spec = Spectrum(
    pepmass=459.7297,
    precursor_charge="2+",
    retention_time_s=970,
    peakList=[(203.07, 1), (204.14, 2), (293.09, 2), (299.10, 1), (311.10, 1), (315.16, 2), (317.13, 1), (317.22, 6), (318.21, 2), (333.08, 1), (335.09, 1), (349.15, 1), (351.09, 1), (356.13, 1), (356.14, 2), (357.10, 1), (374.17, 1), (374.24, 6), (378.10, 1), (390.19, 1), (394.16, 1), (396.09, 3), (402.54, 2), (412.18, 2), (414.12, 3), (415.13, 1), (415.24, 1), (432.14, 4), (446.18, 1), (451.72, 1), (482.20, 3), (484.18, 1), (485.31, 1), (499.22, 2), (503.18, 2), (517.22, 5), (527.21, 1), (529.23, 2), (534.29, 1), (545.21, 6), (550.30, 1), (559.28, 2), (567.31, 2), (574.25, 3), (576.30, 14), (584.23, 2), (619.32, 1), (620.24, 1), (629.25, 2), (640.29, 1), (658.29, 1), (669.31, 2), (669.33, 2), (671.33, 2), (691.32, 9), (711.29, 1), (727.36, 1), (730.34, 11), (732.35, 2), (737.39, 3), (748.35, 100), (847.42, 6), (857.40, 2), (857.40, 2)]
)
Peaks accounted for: 204.14 is y2 | 315.16 is internal SGLG | 317.22 is y3 | 374.24 is y4 | 517.22 is a6 | 527.21 is b6-18 | 545.21 is b6 | 559.28 is y6-17 | 576.30 is y6 | 584.23 is b7-18 | 691.32 is y7 | 730.34 is y8-18 | 748.35 is y8 | 847.42 is y9
Assignment: AVGDDSGLGK
Confidence: high
Other possibilities: n/a
Chemical formula: C37H63N11O16; Theoretical neutral mass: 917.4454 Da; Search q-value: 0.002; From protein: Nonspecific lipid-transfer protein (CCNA_02337, A0A0H3CBU0); Organism: Caulobacter vibrioides; Precursor neutral mass: 917.445 Da; Residues whose order the peaks leave open: D5-S6, G9-K10

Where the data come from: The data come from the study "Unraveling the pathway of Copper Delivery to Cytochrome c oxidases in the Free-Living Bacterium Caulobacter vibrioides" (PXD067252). Taxon: Caulobacter vibrioides NA1000. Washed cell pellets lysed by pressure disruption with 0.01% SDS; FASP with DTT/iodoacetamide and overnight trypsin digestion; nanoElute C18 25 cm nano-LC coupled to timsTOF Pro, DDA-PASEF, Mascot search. The sample: strain: NA1000; material: whole cells. Proteolysis was carried out with trypsin. MS instrument: timsTOF Pro.